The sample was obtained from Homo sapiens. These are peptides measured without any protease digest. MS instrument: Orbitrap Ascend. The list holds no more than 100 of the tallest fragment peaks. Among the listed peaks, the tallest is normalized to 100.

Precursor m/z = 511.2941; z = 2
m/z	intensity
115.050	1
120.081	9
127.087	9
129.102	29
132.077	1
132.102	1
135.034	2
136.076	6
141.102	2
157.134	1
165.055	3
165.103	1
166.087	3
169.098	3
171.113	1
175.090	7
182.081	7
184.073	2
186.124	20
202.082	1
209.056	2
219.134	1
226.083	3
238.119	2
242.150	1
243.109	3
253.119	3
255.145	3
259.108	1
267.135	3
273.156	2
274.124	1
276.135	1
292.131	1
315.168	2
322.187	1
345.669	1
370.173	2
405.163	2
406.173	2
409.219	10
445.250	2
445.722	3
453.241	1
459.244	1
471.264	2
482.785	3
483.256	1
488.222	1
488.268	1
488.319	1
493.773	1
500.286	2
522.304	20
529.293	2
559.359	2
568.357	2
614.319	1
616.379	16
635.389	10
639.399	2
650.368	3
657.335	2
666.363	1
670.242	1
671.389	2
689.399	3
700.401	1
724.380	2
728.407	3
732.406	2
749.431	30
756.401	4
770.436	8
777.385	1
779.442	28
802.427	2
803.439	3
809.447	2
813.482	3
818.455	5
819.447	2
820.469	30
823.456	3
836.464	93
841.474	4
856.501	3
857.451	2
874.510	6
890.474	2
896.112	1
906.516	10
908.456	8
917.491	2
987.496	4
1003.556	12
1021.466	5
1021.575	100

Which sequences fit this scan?
GKSNLLSRF - 99%

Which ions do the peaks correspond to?
prec	1021.58
y7	836.46
y6	749.43
y4	522.30
b2	186.12
y5	635.39
y3	409.22
Imm-F	120.08
y7-H2O	818.46
b8	856.50
y1	166.09
y8++	482.79
b3-H2O	255.15
b2-NH3	169.10
b3	273.16
y6-NH3	732.41
b4-NH3	370.17
b5	500.29
internal SNL	315.17
b7	700.40
y2	322.19
b5-NH3	483.26
Probably mixed in: AMAVRIQAY [z=2] - y1 182.08, y2 253.12, b3 274.12, b5 529.29, b7 770.44, y7 820.47, b8 841.47